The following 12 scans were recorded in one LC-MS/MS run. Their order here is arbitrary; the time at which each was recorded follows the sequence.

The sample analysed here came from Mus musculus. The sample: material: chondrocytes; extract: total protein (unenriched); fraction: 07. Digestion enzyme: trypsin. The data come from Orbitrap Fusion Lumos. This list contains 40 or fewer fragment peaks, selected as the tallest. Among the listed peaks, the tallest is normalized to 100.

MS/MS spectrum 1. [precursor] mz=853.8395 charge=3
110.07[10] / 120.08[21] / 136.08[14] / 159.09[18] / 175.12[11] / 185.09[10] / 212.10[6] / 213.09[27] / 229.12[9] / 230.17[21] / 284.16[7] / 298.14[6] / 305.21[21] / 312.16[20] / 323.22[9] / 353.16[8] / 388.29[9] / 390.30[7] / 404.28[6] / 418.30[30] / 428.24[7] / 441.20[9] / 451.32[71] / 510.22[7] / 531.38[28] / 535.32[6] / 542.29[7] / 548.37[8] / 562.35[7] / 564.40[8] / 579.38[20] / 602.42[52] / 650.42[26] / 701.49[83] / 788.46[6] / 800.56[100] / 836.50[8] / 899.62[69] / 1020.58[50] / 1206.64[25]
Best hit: [+304.2071]-LIAVVVPDVESLPSWAQK[+304.2071] [firm]
Ion assignments:
  159.09 immonium W
  185.09 int PS
  213.09 int PD
  229.12 int VE
  305.21 whole tag
  312.16 int VPD
  390.30 a1
  418.30 b1
  441.20 int PDVE
  451.32 y1
  531.38 b2
  562.35 y2-NH3
  579.38 y2
  602.42 b3
  650.42 y3
  701.49 b4
  800.56 b5
  836.50 y4
  899.62 b6
  1020.58 y6
Eluted at 125.0 min

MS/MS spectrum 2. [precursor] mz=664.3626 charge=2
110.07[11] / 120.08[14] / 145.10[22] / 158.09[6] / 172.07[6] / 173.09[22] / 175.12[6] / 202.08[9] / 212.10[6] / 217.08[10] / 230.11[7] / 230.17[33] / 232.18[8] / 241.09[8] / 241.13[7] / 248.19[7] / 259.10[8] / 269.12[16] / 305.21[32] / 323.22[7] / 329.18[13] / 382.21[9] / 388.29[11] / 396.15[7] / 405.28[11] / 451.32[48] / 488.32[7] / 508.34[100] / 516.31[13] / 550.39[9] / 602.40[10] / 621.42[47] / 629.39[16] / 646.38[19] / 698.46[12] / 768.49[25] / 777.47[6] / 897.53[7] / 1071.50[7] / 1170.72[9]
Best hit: TAGNSEFLGK[+304.2071] [firm]
Ion assignments:
  120.08 immonium F
  145.10 a2
  172.07 int GN
  173.09 b2
  202.08 int NS
  212.10 b3-H2O
  217.08 int SE
  230.11 b3
  241.09 int GNS-H2O
  259.10 int GNS
  305.21 whole tag
  451.32 y1
  508.34 y2
  621.42 y3
  768.49 y4
  897.53 y5
Eluted at 56.1 min

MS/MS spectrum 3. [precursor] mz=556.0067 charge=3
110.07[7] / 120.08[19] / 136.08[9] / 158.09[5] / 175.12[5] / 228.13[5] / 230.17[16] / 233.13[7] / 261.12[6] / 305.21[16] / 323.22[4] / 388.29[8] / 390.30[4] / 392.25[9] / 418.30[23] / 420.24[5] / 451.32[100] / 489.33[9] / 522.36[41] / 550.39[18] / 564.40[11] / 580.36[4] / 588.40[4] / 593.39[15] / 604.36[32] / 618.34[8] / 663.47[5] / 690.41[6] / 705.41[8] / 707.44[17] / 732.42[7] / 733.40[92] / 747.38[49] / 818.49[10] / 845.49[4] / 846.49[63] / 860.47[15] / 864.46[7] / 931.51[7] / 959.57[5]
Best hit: [+304.2071]-LADELINAAK[+304.2071] [firm]
Ion assignments:
  228.13 int IN
  305.21 whole tag
  390.30 a1
  418.30 b1
  451.32 y1
  489.33 b2
  522.36 y2
  593.39 y3
  604.36 b3
  690.41 y4-NH3
  705.41 a4
  707.44 y4
  733.40 b4
  818.49 a5
  846.49 b5
  959.57 b6
Eluted at 100.2 min

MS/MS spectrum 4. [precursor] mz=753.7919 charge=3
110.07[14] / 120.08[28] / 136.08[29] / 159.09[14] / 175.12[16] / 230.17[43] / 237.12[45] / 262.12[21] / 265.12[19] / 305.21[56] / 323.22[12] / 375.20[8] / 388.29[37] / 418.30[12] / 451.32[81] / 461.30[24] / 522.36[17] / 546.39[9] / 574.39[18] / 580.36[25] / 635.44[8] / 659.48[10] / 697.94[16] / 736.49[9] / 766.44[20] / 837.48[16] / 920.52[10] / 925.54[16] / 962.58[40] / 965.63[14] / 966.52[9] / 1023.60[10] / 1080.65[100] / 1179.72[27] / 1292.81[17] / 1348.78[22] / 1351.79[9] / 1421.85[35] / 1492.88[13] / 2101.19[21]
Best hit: TYFNILIK[+304.2071]PETLAK[+304.2071] [firm]
Ion assignments:
  120.08 immonium F
  136.08 immonium Y
  237.12 a2
  265.12 b2
  305.21 whole tag
  375.20 int FNI
  451.32 y1
  522.36 y2
  635.44 y3
  659.48 int LIK[+304.2071]
  697.94 y7++
  736.49 y4
  962.58 y6
Eluted at 103.5 min

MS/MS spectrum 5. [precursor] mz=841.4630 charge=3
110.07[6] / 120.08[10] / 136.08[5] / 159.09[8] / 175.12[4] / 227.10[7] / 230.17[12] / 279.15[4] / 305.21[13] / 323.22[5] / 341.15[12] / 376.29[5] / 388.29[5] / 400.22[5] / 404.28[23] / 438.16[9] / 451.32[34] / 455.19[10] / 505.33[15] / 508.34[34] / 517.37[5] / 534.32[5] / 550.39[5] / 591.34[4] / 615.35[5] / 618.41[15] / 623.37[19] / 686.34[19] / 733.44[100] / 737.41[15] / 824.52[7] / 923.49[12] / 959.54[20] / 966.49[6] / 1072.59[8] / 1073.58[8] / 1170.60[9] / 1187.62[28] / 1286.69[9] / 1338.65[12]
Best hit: [+304.2071]-VTIDPENNVISIWNN[+0.9840]GK[+304.2071] [firm]
Ion assignments:
  159.09 immonium W
  227.10 int PE
  305.21 whole tag
  341.15 int PEN
  376.29 a1
  404.28 b1
  451.32 y1
  455.19 int PENN
  505.33 b2
  508.34 y2
  618.41 b3
  623.37 y3
  733.44 b4
  737.41 y4
  923.49 y5
  959.54 b6
  1073.58 b7
  1170.60 b8-NH3
  1187.62 b8
  1286.69 b9
Eluted at 107.7 min

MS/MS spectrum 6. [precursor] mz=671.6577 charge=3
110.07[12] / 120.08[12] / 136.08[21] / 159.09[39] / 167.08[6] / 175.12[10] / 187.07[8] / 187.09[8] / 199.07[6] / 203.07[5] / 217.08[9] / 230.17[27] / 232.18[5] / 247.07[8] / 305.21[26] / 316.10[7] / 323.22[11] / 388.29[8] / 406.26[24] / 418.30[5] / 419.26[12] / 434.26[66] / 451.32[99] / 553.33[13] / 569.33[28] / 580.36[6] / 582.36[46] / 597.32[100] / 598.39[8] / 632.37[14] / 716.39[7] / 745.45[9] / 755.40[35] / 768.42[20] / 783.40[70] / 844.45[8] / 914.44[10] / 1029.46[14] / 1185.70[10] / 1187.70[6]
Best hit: [+304.2071]-EYWMDSEGEMK[+304.2071] [firm]
Ion assignments:
  136.08 immonium Y
  159.09 immonium W
  187.07 int EG
  199.07 int SE-H2O
  203.07 int DS
  217.08 int SE
  247.07 int MD
  305.21 whole tag
  406.26 a1
  434.26 b1
  451.32 y1
  569.33 a2
  582.36 y2
  597.32 b2
  755.40 a3
  768.42 y4
  783.40 b3
  914.44 b4
  1029.46 b5
Eluted at 82.3 min

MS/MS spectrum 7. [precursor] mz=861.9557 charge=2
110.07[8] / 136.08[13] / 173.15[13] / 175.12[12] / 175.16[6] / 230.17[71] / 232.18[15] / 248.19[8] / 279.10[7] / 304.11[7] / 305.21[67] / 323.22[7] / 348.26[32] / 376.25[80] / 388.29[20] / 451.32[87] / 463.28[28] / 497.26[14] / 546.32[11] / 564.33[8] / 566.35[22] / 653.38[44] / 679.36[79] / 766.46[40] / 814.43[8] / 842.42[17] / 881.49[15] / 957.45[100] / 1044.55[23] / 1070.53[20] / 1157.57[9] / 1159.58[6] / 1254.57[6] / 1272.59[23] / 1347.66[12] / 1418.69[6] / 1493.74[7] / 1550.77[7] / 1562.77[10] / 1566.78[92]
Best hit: [+304.2071]-ASTDYDLSDK[+304.2071] [firm]
Ion assignments:
  136.08 immonium Y
  279.10 int DY
  304.11 int STD
  305.21 whole tag
  348.26 a1
  376.25 b1
  451.32 y1
  463.28 b2
  546.32 b3-H2O
  564.33 b3
  566.35 y2
  653.38 y3
  679.36 b4
  766.46 y4
  814.43 a5
  842.42 b5
  881.49 y5
  957.45 b6
  1044.55 y6
  1070.53 b7
  1157.57 b8
  1159.58 y7
  1254.57 b9-H2O
  1272.59 b9
  1347.66 y9
Eluted at 60.6 min

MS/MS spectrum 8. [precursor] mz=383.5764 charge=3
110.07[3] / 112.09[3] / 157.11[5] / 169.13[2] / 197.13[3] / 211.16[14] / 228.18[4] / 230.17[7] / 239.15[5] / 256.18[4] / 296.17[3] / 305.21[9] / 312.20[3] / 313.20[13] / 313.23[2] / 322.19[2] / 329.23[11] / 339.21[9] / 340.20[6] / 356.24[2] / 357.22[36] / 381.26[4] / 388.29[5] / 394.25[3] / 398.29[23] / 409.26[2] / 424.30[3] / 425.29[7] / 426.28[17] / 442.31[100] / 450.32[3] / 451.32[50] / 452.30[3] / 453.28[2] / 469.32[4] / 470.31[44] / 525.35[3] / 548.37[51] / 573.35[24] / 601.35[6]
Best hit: RVTIMPK[+304.2071] [firm]
Ion assignments:
  112.09 immonium R-NH3
  228.18 a2
  239.15 b2-NH3
  256.18 b2
  305.21 whole tag
  329.23 a3
  339.21 b3-H2O
  340.20 b3-NH3
  357.22 b3
  442.31 a4
  451.32 y1
  452.30 b4-H2O
  453.28 b4-NH3
  470.31 b4
  548.37 y2
  573.35 a5
  601.35 b5
Eluted at 47.3 min

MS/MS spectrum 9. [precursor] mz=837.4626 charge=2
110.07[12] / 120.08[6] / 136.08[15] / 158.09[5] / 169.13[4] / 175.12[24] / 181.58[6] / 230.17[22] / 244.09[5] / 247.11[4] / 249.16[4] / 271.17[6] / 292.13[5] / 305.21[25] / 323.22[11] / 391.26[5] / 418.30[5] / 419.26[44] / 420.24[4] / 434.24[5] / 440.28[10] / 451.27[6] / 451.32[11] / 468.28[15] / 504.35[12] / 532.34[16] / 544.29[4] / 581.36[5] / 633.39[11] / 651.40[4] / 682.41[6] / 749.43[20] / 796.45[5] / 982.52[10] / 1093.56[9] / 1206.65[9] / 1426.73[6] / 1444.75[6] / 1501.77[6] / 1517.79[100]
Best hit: [+304.2071]-YLTNEGIQYLR [firm]
Ion assignments:
  136.08 immonium Y
  158.09 y1-NH3
  175.12 y1
  271.17 y2-NH3
  305.21 whole tag
  434.24 y3-NH3
  440.28 a1
  451.27 y3
  468.28 b1
  581.36 b2
  682.41 b3
  749.43 y6
  796.45 b4
  982.52 b6
  1093.56 y9
  1206.65 y10
Eluted at 87.2 min

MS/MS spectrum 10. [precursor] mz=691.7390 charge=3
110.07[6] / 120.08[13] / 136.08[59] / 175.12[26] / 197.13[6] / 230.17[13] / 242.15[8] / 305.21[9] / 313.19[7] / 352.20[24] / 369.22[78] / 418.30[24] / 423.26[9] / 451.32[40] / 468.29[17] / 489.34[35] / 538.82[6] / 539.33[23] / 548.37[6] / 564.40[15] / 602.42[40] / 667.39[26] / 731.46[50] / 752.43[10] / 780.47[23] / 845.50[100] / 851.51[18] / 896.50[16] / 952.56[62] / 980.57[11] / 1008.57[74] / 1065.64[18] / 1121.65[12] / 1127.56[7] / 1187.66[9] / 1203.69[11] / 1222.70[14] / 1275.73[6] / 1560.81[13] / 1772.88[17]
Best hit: [+304.2071]-LALENYITALQAVPPR [firm]
Ion assignments:
  136.08 immonium Y
  175.12 y1
  197.13 int VP
  242.15 int LQ
  305.21 whole tag
  313.19 int ALQ
  352.20 y3-NH3
  369.22 y3
  418.30 b1
  468.29 y4
  489.34 b2
  539.33 y5
  602.42 b3
  667.39 y6
  731.46 b4
  780.47 y7
  845.50 b5
  851.51 y8
  952.56 y9
  980.57 a6
  1008.57 b6
  1065.64 y10
  1121.65 b7
  1222.70 b8
  1275.73 b9-H2O
Eluted at 118.6 min

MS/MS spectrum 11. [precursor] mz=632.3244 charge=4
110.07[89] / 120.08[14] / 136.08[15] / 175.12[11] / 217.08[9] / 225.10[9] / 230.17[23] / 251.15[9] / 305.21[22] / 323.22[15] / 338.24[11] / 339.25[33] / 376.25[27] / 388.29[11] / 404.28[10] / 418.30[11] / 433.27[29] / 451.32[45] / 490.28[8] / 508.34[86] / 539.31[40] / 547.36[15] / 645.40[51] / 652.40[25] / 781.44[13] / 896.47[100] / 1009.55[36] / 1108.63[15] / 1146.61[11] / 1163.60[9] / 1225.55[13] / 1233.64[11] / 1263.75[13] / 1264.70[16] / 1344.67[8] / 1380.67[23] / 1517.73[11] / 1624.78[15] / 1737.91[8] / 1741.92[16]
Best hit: [+304.2071]-AYLEDLHSEFDEQHGK[+304.2071] [firm]
Ion assignments:
  110.07 immonium H
  120.08 immonium F
  136.08 immonium Y
  217.08 int SE
  225.10 int HS
  251.15 int LH
  305.21 whole tag
  376.25 b1
  451.32 y1
  508.34 y2
  539.31 b2
  645.40 y3
  652.40 b3
  781.44 b4
  896.47 b5
  1009.55 b6
  1146.61 b7
  1233.64 b8
  1344.67 b9-H2O
  1380.67 y9
  1517.73 y10
  1624.78 b11
Eluted at 79.1 min

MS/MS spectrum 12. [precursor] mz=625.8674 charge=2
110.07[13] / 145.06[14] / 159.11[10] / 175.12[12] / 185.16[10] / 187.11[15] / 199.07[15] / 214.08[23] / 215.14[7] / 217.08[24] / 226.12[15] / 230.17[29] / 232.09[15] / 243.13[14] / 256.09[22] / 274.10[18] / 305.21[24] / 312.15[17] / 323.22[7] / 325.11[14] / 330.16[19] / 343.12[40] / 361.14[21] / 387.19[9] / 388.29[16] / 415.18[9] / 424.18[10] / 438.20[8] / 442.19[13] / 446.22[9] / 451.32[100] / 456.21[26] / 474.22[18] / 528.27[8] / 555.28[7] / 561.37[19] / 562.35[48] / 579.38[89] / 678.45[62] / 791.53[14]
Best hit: VSGSELVQK[+304.2071] [firm]
Ion assignments:
  145.06 int SG
  159.11 a2
  187.11 b2
  199.07 int SE-H2O
  214.08 int SGS-H2O
  215.14 int EL-CO
  217.08 int SE
  226.12 b3-H2O
  232.09 int SGS
  243.13 int EL
  256.09 int GSE-H2O
  274.10 int GSE
  305.21 whole tag
  330.16 int SEL
  361.14 int SGSE
  387.19 int GSEL
  442.19 b5-H2O
  451.32 y1
  555.28 b6-H2O
  561.37 y2-H2O
  562.35 y2-NH3
  579.38 y2
  678.45 y3
  791.53 y4
Eluted at 48.9 min